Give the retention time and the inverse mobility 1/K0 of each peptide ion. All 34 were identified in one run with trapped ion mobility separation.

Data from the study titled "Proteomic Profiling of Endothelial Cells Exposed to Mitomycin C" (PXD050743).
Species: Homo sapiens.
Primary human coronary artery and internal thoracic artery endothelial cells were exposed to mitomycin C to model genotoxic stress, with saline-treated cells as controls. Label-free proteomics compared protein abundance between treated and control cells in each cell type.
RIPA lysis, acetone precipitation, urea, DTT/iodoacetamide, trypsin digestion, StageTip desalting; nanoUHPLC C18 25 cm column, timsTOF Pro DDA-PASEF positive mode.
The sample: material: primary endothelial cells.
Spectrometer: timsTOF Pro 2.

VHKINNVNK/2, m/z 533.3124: 5.3 min, 1/K0 0.830
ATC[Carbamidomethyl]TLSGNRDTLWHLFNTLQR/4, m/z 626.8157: 51.9 min, 1/K0 0.760
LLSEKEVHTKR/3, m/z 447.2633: 7.1 min, 1/K0 0.738
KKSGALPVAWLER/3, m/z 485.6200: 32.0 min, 1/K0 0.721
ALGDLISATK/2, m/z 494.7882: 29.8 min, 1/K0 0.806
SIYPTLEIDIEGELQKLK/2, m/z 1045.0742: 59.7 min, 1/K0 1.264
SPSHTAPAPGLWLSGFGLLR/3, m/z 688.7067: 59.9 min, 1/K0 0.998
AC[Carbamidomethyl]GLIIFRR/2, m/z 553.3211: 29.4 min, 1/K0 0.896
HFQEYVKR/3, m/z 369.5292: 8.3 min, 1/K0 0.685
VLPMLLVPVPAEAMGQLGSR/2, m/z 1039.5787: 62.1 min, 1/K0 1.201
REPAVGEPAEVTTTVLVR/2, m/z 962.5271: 32.5 min, 1/K0 1.144
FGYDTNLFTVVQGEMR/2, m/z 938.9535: 57.2 min, 1/K0 1.100
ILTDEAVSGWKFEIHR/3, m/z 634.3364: 39.3 min, 1/K0 0.871
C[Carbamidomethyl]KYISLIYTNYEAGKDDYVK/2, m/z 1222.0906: 35.7 min, 1/K0 1.244
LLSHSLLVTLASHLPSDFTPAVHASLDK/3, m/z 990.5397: 58.1 min, 1/K0 1.121
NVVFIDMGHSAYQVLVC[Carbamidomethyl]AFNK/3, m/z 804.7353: 61.0 min, 1/K0 1.014
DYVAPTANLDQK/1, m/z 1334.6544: 19.5 min, 1/K0 1.537
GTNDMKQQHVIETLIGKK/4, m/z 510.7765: 24.5 min, 1/K0 0.739
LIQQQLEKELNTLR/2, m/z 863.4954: 41.7 min, 1/K0 1.136
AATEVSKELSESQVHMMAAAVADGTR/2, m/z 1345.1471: 37.8 min, 1/K0 1.347
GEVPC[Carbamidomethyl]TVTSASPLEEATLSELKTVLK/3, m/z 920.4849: 60.1 min, 1/K0 1.122
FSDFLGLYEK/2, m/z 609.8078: 46.2 min, 1/K0 0.896
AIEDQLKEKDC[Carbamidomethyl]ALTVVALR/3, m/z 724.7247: 37.1 min, 1/K0 0.929
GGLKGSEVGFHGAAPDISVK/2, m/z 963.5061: 25.3 min, 1/K0 1.127
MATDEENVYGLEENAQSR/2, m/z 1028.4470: 24.5 min, 1/K0 1.129
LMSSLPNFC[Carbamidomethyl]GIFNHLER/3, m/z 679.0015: 57.2 min, 1/K0 0.906
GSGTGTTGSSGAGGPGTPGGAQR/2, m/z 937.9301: 7.5 min, 1/K0 1.034
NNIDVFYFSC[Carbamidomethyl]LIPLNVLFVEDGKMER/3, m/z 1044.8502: 63.8 min, 1/K0 1.028
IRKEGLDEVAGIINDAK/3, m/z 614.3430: 33.4 min, 1/K0 0.816
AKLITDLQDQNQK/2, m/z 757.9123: 16.3 min, 1/K0 1.004
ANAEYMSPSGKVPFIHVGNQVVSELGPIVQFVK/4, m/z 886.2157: 60.1 min, 1/K0 1.076
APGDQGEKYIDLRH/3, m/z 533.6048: 15.9 min, 1/K0 0.775
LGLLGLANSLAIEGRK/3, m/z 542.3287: 53.1 min, 1/K0 0.836
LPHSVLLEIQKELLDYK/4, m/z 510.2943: 55.3 min, 1/K0 0.819